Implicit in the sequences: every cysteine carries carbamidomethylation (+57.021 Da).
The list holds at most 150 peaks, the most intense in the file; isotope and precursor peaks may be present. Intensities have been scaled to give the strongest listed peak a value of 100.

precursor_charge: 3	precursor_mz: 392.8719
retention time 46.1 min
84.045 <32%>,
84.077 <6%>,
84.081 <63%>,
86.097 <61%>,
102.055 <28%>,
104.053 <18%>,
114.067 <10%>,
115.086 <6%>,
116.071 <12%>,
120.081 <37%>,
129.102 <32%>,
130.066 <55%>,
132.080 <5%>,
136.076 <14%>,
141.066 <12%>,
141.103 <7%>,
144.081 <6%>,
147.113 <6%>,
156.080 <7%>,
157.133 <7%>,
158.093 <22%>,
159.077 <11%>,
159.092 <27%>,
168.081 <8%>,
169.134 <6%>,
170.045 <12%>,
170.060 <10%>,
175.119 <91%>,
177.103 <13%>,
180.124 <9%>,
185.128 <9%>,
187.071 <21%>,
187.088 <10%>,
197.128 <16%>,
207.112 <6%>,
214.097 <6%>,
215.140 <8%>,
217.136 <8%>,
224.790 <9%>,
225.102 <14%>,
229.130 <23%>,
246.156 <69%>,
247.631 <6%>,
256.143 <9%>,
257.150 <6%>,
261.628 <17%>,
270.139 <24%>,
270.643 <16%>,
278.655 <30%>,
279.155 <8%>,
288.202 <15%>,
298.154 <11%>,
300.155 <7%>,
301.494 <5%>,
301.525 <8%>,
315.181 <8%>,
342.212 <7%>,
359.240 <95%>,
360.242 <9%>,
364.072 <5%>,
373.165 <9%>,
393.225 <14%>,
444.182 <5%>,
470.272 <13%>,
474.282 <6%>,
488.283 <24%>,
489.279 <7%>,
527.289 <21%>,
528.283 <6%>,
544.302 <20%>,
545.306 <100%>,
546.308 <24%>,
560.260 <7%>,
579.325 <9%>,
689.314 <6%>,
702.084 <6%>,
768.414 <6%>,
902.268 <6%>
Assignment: KWWMGELAR
Conf.: near certain
Could also be: -
Mods: none; Formula: C55H81N15O12S; Theoretical neutral mass: 1175.5910 Da; Precursor mass error: +2.4 ppm; Bonds covered: 6 of 8; Species: Streptomyces peucetius
Assigned peaks: y1 = 175.119, y2 = 246.156, y3 = 359.240, y3++ = 180.124, y4 = 488.283, y5 = 545.306, b2 = 315.181, b2++ = 158.093, y2-NH3 = 229.130, y3-NH3 = 342.212, y4-H2O = 470.272, y5-H2O = 527.289, y5-NH3 = 528.283, b2-NH3 = 298.154, int(LA-CO) = 157.133, int(GE-CO) = 159.077, int(LA) = 185.128, int(GE) = 187.071, int(GEL) = 300.155, int(WW) = 373.165, Imm-E-H2O = 84.045, Imm-K-NH3 = 84.081, Imm-L/I = 86.097, Imm-E = 102.055, Imm-M = 104.053, Imm-W = 159.092, y3 13C = 360.242, y5 13C = 546.308

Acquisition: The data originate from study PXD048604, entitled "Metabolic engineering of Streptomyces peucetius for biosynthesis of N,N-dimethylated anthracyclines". The sample was sourced from Streptomyces peucetius subsp. caesius. Enzyme: trypsin. Spectra from Q Exactive HF, fragmentation method HCD.